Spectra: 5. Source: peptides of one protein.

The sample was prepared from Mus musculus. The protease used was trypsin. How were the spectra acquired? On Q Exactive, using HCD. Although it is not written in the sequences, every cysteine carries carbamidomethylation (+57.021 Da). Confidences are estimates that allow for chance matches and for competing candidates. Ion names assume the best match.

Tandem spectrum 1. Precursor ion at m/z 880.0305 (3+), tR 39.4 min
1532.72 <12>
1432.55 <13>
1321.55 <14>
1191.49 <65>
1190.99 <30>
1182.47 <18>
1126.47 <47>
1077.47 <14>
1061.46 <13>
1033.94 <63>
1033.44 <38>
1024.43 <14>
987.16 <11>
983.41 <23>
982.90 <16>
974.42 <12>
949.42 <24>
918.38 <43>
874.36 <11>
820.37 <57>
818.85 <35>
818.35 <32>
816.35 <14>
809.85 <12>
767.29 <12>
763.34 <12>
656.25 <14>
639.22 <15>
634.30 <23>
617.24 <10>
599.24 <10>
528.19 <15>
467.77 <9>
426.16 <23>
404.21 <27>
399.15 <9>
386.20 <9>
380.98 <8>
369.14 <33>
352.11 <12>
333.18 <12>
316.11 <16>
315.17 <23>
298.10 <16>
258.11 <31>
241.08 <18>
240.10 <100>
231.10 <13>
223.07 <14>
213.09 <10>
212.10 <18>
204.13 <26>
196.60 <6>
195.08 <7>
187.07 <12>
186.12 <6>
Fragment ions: y2 +GK (204.13), y3 +E (333.18), y4 +A (404.21), y6 +TE (634.30), y7 +E (763.34), y8 +G (820.37), y9 +E (949.42), y10 +Q (1077.47), y12 +DE (1321.55), y15^2 +GKE (818.35), y17^2 +AE (918.38), y18^2 +E (982.90), y19^2 +T (1033.44), y21^2 +GE (1126.47), y22^2 +E (1190.99), b2 +EQ (258.11), b13 (1432.55), y2-H2O (186.12), y3-H2O (315.17), y4-H2O (386.20), y15-NH3^2 (809.85), y19-H2O^2 (1024.43), y22-NH3^2 (1182.47), b2-H2O (240.10), b2-NH3 (241.08), b3-H2O (369.14), b4-H2O (426.16), b6-H2O (656.25), p-NH3^3 (874.36), internal EG (187.07), internal ET-H2O (213.09), internal ET (231.10), internal EGE-H2O (298.10), internal EGE (316.11), y15^2 13C (818.85), y18^2 13C (983.41), y19^2 13C (1033.94), y22^2 13C (1191.49)
Peptide: EQEGETEAEGKEDEQEGETEAEGK (99%)

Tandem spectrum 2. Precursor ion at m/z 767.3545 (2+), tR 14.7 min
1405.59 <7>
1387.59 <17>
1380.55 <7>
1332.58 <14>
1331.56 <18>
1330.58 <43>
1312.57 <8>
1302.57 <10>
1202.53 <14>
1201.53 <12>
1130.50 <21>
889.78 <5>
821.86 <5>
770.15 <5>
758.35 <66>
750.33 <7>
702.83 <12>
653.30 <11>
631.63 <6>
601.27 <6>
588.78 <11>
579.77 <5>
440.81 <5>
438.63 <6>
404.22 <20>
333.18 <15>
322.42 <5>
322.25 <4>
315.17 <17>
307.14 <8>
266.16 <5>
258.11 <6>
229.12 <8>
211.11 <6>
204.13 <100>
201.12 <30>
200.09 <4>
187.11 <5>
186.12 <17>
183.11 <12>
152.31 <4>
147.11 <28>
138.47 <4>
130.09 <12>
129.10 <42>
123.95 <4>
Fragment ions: y1 +K (147.11), y2 +G (204.13), y3 +E (333.18), y4 +A (404.22), y10^2 (588.78), y11^2 +E (653.30), y12^2 +V (702.83), b2 +EV (229.12), b9 (1130.50), b10 +A (1201.53), b10^2 (601.27), b11 +E (1330.58), b12 +G (1387.59), y1-H2O (129.10), y1-NH3 (130.09), y2-H2O (186.12), y2-NH3 (187.11), y3-H2O (315.17), y10-H2O^2 (579.77), b2-H2O (211.11), b11-H2O (1312.57), a2 (201.12), a11 (1302.57), p-H2O^2 (758.35), internal EQ (258.11), b10 13C (1202.53)
Peptide: EVEQERETEAEGK (99%)

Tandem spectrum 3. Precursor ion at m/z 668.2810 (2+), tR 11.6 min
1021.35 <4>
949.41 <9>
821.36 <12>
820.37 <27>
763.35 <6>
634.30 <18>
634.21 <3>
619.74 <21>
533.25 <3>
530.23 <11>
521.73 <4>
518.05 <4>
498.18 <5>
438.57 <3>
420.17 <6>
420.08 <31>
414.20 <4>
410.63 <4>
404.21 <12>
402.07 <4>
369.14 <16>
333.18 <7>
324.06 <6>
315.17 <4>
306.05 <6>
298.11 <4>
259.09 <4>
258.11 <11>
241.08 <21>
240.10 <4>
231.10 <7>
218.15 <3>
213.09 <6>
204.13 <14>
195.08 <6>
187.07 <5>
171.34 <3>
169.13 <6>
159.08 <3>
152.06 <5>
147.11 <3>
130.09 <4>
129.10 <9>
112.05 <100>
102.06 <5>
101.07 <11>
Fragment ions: y1 +K (147.11), y2 +G (204.13), y3 +E (333.18), y4 +A (404.21), y5 +E (533.25), y6 +T (634.30), y7 +E (763.35), y8 +G (820.37), y9 +E (949.41), b2 +EE (259.09), y1-H2O (129.10), y1-NH3 (130.09), y3-H2O (315.17), y10-H2O^2 (530.23), b2-H2O (241.08), b3-H2O (369.14), b4-H2O (498.18), a1 (102.06), a2 (231.10), internal AEG-H2O (240.10), internal AEG (258.11), imm Q (101.07)
Peptide: EEQEGETEAEGK (99%)

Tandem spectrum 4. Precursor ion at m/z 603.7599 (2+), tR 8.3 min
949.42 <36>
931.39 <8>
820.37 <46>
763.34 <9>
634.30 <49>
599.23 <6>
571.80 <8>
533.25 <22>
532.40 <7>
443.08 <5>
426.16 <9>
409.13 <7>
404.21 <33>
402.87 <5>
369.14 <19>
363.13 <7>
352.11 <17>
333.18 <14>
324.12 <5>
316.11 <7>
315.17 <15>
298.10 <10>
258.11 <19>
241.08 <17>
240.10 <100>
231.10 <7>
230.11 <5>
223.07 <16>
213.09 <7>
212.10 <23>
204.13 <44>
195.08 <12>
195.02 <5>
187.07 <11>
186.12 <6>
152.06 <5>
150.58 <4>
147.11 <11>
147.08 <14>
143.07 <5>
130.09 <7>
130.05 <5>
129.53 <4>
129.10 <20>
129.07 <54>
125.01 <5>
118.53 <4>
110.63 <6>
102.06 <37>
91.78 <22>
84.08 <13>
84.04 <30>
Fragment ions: y1 +K (147.11), y2 +G (204.13), y3 +E (333.18), y4 +A (404.21), y5 +E (533.25), y6 +T (634.30), y7 +E (763.34), y8 +G (820.37), y9 +E (949.42), b2 +EQ (258.11), y1-H2O (129.10), y1-NH3 (130.09), y2-H2O (186.12), y3-H2O (315.17), y9-H2O (931.39), b2-H2O (240.10), b2-NH3 (241.08), b3-H2O (369.14), b4-H2O (426.16), a1 (102.06), a2 (230.11), internal EG (187.07), internal ET-H2O (213.09), internal ET (231.10), internal EGE-H2O (298.10), internal EGE (316.11), imm E-H2O (84.04), imm K-NH3 (84.08)
Peptide: EQEGETEAEGK (99%)

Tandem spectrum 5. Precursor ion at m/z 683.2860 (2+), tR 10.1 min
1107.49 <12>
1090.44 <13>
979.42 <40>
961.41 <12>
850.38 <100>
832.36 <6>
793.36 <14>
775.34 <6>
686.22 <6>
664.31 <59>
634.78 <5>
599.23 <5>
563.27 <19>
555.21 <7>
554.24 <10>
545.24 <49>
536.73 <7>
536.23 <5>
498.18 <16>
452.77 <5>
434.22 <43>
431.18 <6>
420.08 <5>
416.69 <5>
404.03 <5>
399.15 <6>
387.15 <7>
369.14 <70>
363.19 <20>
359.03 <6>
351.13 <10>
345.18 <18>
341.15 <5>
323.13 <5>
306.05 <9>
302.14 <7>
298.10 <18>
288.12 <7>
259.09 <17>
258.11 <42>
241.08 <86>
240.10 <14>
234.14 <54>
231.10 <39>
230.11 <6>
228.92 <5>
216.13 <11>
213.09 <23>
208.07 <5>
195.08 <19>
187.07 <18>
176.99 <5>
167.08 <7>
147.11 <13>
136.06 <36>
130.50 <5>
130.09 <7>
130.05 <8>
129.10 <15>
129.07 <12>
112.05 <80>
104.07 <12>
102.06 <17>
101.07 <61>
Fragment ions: y1 +K (147.11), y2 +S (234.14), y3 +E (363.19), y4 +A (434.22), y5 +E (563.27), y6 +T (664.31), y7 +E (793.36), y8 +G (850.38), y9 +E (979.42), y10 +Q (1107.49), y10^2 (554.24), b2 +EE (259.09), b3 +Q (387.15), y1-H2O (129.10), y1-NH3 (130.09), y2-H2O (216.13), y3-H2O (345.18), y7-H2O (775.34), y8-H2O (832.36), y8-H2O^2 (416.69), y9-H2O (961.41), y10-NH3 (1090.44), y10-H2O^2 (545.24), b2-H2O (241.08), b3-H2O (369.14), b4-H2O (498.18), b5-H2O (555.21), a1 (102.06), a2 (231.10), internal EG (187.07), internal EQ-CO (230.11), internal EQ-H2O (240.10), internal EQ (258.11), internal GET (288.12), internal TEA (302.14), internal ETEA (431.18), imm Q (101.07)
Peptide: EEQEGETEAESK (99%)

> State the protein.
Sodium/potassium/calcium exchanger 1 (Slc24a1, Q91WD8).

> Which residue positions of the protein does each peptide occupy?
EQEGETEAEGK (763-773), EQEGETEAEGKEDEQEGETEAEGK (763-786), EEQEGETEAEGK (800-811), EEQEGETEAESK (825-836), EVEQERETEAEGK (837-849).

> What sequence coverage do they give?
The peptides cover 61 of the 1130 residues, i.e. 5%.